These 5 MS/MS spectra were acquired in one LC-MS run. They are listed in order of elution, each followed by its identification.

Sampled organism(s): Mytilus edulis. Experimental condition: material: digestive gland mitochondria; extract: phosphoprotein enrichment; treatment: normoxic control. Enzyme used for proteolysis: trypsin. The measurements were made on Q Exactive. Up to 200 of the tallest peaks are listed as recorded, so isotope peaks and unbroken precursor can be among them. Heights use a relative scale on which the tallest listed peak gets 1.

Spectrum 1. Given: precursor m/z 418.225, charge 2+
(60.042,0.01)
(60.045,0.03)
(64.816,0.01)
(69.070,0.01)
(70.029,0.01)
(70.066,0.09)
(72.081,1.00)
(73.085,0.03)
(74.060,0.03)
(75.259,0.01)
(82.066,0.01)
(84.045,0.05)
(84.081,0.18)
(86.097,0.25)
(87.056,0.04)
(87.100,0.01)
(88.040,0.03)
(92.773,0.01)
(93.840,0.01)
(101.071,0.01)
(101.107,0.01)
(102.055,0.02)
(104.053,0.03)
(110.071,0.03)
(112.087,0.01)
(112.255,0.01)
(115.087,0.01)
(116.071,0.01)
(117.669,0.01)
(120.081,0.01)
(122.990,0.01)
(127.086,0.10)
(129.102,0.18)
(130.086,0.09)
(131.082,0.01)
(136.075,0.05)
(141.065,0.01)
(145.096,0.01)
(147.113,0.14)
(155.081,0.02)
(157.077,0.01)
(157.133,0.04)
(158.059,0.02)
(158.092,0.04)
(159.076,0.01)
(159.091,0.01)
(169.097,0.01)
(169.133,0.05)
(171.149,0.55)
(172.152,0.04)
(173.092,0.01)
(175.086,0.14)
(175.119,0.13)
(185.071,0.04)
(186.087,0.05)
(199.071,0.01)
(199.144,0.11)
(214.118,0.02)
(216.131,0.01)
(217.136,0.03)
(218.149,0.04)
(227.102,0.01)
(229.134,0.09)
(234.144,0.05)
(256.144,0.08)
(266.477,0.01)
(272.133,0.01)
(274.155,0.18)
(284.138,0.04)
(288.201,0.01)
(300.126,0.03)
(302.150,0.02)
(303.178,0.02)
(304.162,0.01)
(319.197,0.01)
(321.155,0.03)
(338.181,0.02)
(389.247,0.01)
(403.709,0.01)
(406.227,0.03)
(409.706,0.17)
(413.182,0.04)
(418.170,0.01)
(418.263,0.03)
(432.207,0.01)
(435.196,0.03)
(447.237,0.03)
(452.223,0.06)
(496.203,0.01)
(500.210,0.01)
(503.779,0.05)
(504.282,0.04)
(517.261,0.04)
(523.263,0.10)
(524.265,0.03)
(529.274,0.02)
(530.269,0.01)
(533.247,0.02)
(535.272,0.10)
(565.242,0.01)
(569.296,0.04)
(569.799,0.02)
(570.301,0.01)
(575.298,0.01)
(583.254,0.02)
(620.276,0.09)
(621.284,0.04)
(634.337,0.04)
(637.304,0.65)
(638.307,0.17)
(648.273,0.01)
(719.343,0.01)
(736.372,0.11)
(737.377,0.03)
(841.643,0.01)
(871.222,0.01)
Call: VVNANYR
Conf.: 99%
Mods: none | Formula: C36H58N12O11 | Calculated monoisotopic mass: 834.4348 Da
Fragment assignments: y1 175.119, y2 338.181, y3 452.223, y4 523.263, y5 637.304, y6 736.372, b2 199.144, y1-NH3 158.092, y2-NH3 321.155, y3-NH3 435.196, y5-NH3 620.276, y6-NH3 719.343, a2 171.149, precursor-NH3++ 409.706, int. NA 186.087, int. VN 214.118, imm V 72.081, imm N 87.056, imm R-NH3 112.087, imm Y 136.075, imm V 13C 73.085, a2 13C 172.152, y4 13C 524.265, y5-NH3 13C 621.284, y5 13C 638.307, y6 13C 737.377

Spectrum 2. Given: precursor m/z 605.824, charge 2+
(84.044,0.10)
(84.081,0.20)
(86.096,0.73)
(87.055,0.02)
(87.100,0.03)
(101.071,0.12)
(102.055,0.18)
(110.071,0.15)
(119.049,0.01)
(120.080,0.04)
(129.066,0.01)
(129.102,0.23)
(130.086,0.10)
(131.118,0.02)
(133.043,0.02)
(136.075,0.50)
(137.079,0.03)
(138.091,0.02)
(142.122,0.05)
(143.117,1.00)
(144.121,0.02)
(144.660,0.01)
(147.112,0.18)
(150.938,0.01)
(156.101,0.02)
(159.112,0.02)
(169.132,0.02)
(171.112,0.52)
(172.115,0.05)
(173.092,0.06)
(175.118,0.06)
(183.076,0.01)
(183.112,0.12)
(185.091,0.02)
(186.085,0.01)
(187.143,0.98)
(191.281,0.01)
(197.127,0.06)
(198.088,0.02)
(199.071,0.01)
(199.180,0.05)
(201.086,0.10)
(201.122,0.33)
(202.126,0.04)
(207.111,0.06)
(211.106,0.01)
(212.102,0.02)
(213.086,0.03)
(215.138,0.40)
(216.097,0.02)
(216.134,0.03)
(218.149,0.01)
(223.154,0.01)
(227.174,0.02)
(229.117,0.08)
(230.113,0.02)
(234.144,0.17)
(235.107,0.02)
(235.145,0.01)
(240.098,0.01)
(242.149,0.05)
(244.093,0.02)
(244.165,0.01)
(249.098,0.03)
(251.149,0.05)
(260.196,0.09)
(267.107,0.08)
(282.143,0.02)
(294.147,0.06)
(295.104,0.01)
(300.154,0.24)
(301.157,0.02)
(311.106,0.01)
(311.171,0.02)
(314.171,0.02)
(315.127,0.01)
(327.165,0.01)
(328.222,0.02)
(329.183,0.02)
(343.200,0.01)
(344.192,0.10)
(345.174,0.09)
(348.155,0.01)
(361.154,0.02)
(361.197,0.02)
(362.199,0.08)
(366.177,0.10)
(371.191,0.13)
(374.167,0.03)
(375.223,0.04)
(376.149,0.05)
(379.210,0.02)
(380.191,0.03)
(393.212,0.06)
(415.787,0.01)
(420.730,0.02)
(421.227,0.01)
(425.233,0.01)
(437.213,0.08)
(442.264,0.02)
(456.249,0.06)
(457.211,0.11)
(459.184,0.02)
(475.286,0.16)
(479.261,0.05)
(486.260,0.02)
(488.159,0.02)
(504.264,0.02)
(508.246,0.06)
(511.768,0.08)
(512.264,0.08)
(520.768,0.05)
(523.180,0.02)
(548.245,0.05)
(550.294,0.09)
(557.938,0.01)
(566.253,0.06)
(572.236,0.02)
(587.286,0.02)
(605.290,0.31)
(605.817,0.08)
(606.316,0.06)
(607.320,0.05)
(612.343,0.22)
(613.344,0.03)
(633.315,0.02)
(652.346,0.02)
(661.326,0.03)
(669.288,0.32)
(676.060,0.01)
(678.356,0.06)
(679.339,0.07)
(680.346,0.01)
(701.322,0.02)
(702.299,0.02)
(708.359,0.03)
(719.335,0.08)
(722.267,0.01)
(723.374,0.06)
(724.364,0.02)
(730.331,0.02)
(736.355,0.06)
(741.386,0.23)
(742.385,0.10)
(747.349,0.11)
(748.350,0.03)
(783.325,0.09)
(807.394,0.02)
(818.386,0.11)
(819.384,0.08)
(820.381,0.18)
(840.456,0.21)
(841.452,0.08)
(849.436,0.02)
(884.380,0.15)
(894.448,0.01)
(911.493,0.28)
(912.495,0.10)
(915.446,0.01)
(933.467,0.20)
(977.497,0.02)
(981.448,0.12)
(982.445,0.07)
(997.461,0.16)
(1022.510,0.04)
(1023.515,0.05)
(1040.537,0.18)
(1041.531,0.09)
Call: GLEAVEHIQSK
Conf.: 99%
Mods: none | Formula: C52H87N15O18 | Calculated monoisotopic mass: 1209.6354 Da
Fragment assignments: y1 147.112, y2 234.144, y3 362.199, y4 475.286, y5 612.343, y6 741.386, y7 840.456, y7++ 420.730, y8 911.493, y8++ 456.249, y9 1040.537, y9++ 520.768, b2 171.112, b3 300.154, b4 371.191, b7 736.355, b8 849.436, b9 977.497, y1-H2O 129.102, y1-NH3 130.086, y2-H2O 216.134, y3-H2O 344.192, y3-NH3 345.174, y6-H2O 723.374, y6-NH3 724.364, y9-H2O++ 511.768, b3-H2O 282.143, a2 143.117, a7 708.359, precursor++ 605.817, int. EA-CO 173.092, int. EA-H2O 183.076, int. QS-H2O 198.088, int. EA 201.086, int. VE-CO 201.122, int. VE-H2O 211.106, int. QS 216.097, int. HI-CO 223.154, int. VE 229.117, int. IQ 242.149, int. EH-H2O 249.098, int. HI 251.149, int. EH 267.107, int. IQS-H2O 311.171, int. LEA 314.171, int. IQS 329.183, int. VEH 366.177, int. HIQ 379.210, int. EHI 380.191, int. AVEH 437.213, int. VEHI 479.261, int. EHIQ 508.246, imm E-H2O 84.044, imm K-NH3 84.081, imm L/I 86.096, imm Q 101.071, imm E 102.055, imm H 110.071, imm L/I 13C 87.100, a2 13C 144.121, b2 13C 172.115, int. VE-CO 13C 202.126, y2 13C 235.145, b3 13C 301.157, y7++ 13C 421.227, y9-H2O++ 13C 512.264, precursor++ 13C 606.316, y5 13C 613.344, y6 13C 742.385, y7 13C 841.452, y8 13C 912.495
Apparently also in the isolation window: TIITNPDYM[Oxidation]K (2+, m/z 606.30): b2 215.138, y2 294.147, b3 328.222, y3 457.211, y4 572.236, y5 669.288, y6 783.325, y7 884.380, y8 997.461

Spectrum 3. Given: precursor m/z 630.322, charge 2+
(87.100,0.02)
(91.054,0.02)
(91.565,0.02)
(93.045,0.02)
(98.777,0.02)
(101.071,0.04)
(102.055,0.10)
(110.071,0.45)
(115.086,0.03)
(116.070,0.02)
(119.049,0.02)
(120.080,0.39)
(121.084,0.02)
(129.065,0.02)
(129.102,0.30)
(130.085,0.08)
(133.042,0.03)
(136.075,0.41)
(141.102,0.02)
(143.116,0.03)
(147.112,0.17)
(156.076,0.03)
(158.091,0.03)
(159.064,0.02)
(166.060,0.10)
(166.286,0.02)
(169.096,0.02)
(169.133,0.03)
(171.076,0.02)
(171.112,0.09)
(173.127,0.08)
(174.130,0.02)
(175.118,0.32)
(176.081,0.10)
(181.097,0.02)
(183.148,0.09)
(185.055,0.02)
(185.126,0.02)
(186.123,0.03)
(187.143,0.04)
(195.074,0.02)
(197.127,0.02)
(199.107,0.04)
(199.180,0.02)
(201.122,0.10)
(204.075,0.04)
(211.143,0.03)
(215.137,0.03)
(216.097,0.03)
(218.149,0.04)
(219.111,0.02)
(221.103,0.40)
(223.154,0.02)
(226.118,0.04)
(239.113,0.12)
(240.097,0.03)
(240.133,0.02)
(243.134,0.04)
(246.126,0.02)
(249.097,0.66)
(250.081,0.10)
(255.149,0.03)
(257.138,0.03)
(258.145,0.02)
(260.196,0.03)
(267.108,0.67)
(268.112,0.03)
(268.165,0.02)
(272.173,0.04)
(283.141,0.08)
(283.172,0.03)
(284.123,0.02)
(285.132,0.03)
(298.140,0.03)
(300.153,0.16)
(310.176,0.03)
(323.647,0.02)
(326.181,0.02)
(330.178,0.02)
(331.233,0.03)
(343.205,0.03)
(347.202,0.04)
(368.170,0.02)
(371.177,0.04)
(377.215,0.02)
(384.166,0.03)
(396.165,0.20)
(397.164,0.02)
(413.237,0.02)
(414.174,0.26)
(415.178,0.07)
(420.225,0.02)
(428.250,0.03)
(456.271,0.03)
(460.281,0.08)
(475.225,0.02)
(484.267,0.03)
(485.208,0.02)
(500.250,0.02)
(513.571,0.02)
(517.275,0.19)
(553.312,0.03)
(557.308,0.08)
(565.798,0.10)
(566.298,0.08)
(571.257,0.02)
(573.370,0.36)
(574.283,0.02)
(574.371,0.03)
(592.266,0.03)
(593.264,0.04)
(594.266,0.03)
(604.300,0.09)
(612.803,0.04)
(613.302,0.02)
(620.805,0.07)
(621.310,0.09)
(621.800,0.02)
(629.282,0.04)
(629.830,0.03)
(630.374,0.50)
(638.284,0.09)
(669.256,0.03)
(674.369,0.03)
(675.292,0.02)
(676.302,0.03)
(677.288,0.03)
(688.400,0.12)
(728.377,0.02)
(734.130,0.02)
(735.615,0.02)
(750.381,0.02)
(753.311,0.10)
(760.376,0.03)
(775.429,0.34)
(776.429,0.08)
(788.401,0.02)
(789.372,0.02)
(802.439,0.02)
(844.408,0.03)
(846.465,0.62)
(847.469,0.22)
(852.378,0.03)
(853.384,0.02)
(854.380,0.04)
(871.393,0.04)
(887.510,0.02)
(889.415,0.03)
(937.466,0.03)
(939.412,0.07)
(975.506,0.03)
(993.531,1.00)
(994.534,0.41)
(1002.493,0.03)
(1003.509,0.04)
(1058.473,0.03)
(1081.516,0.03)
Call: EHFASDIITAR
Conf.: 99%
Mods: none | Formula: C55H86N16O18 | Calculated monoisotopic mass: 1258.6306 Da
Fragment assignments: y1 175.118, y3 347.202, y4 460.281, y5 573.370, y6 688.400, y7 775.429, y8 846.465, y9 993.531, y10++ 565.798, b2 267.108, b3 414.174, b4 485.208, y1-NH3 158.091, y3-NH3 330.178, b2-H2O 249.097, b3-H2O 396.165, b6-H2O 669.256, a1 102.055, a2 239.113, precursor-H2O++ 621.310, int. IT-CO 187.143, int. IT-H2O 197.127, int. IT 215.137, int. FA 219.111, int. HF-CO 257.138, int. HF 285.132, imm H 110.071, imm F 120.080, imm F 13C 121.084, b2 13C 268.112, b3 13C 415.178, y10++ 13C 566.298, y5 13C 574.371, y7 13C 776.429, y8 13C 847.469, y9 13C 994.534

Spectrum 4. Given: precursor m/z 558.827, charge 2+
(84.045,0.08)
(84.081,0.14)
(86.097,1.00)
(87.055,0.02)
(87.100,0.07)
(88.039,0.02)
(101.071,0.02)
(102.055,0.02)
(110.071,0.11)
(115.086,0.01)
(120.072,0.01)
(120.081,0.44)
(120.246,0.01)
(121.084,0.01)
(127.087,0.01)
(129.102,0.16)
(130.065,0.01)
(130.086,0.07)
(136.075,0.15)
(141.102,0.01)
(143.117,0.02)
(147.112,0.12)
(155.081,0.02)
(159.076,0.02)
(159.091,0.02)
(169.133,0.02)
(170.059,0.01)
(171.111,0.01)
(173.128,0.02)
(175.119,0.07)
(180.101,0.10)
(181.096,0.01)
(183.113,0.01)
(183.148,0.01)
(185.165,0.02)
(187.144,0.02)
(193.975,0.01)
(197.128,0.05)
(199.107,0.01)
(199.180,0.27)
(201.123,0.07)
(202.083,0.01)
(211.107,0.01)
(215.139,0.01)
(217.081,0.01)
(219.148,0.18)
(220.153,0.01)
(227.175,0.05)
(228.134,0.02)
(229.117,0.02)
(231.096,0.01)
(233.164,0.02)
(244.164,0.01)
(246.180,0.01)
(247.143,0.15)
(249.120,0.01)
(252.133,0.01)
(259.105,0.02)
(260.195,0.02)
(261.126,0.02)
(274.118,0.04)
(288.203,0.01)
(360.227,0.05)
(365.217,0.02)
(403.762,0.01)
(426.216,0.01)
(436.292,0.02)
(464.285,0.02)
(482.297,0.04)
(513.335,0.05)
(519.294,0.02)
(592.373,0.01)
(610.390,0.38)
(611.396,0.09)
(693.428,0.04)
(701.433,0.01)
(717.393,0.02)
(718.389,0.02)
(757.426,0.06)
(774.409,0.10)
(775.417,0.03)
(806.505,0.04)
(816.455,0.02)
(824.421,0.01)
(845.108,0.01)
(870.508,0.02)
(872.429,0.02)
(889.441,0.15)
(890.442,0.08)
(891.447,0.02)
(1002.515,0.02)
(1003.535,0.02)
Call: VFLM[Oxidation]PPGLVK
Conf.: 99%
Mods: oxidation on M4 | Formula: C54H89N11O12S | Calculated monoisotopic mass: 1115.6413 Da
Fragment assignments: y1 147.112, y2 246.180, y5 513.335, y6 610.390, y7 757.426, y8 870.508, b2 247.143, b3 360.227, y1-H2O 129.102, y1-NH3 130.086, y7-CH4SO 693.428, a2 219.148, int. PG-CO 127.087, int. GL-CO 143.117, int. PG 155.081, int. GL 171.111, int. PPG 252.133, int. LM[Oxidation] 261.126, int. PPGL 365.217, int. PPGLV 464.285, imm K-NH3 84.081, imm L/I 86.097, imm F 120.081, imm L/I 13C 87.100, imm F 13C 121.084, a2 13C 220.153, y6 13C 611.396

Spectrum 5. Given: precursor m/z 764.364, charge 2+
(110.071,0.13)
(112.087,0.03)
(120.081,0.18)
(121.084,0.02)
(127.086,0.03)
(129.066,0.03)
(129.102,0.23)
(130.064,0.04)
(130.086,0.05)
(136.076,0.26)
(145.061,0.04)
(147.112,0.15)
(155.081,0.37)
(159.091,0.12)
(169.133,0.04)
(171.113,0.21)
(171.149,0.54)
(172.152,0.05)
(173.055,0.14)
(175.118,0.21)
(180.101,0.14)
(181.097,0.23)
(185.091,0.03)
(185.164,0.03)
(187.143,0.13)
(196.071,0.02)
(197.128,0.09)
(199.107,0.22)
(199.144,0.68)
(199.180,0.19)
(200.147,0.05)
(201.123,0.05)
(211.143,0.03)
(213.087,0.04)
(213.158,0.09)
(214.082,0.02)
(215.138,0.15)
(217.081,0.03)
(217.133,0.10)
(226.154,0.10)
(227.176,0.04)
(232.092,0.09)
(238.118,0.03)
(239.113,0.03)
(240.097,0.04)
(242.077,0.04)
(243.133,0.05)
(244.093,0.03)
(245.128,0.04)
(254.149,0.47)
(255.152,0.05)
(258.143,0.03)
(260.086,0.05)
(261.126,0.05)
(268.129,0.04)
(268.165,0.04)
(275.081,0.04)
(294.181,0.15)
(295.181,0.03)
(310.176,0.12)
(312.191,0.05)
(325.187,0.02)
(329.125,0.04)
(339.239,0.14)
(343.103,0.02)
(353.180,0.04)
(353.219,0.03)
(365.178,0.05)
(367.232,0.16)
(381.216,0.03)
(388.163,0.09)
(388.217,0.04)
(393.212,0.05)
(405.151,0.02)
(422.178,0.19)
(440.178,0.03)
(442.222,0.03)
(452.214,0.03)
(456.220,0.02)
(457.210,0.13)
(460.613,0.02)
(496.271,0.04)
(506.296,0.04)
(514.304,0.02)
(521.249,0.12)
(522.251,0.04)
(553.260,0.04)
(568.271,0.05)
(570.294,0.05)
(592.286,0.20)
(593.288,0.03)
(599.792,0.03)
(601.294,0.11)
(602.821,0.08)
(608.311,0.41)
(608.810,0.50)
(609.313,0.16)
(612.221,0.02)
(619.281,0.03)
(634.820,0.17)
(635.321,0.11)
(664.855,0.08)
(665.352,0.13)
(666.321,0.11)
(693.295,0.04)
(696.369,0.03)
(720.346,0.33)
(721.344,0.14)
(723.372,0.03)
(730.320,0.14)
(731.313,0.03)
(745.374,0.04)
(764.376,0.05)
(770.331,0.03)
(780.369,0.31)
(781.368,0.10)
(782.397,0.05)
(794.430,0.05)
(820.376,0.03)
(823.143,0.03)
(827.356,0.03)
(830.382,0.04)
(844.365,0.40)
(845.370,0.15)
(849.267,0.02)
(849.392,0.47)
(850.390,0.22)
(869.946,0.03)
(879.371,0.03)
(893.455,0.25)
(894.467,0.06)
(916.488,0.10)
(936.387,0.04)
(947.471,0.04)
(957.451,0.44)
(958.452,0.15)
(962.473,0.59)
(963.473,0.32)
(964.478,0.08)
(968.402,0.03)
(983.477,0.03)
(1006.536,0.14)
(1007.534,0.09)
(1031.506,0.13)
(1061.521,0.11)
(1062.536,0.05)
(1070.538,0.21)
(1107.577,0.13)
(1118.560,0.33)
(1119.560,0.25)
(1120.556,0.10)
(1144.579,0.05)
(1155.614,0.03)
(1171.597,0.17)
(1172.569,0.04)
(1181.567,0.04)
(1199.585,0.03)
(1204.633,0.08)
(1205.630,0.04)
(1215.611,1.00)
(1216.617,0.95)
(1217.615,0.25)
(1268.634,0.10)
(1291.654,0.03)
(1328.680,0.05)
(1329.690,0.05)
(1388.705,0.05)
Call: DGSPTLLNC[Carbamidomethyl]LM[Oxidation]YK
Conf.: 99%
Mods: carbamidomethylation on C9 and oxidation on M11 | Formula: C65H106N16O22S2 | Calculated monoisotopic mass: 1526.7109 Da
Fragment assignments: y1 147.112, y2 310.176, y3 457.210, y4 570.294, y5 730.320, y6 844.365, y7 957.451, y8 1070.538, y10 1268.634, y10++ 634.820, b2 173.055, b3 260.086, y1-H2O 129.102, y1-NH3 130.086, y3-CH4SO 393.212, y4-CH4SO 506.296, y5-CH4SO 666.321, y6-CH4SO 780.369, y7-CH4SO 893.455, y8-CH4SO 1006.536, y9-CH4SO 1107.577, y10-CH4SO 1204.633, y10-CH4SO++ 602.821, b3-H2O 242.077, b5-H2O 440.178, b6-H2O 553.260, a2 145.061, a3 232.092, imm Y 136.076, y10++ 13C 635.321, y6-CH4SO 13C 781.368, y6 13C 845.370, y7 13C 958.452, y8-CH4SO 13C 1007.534, y10-CH4SO 13C 1205.630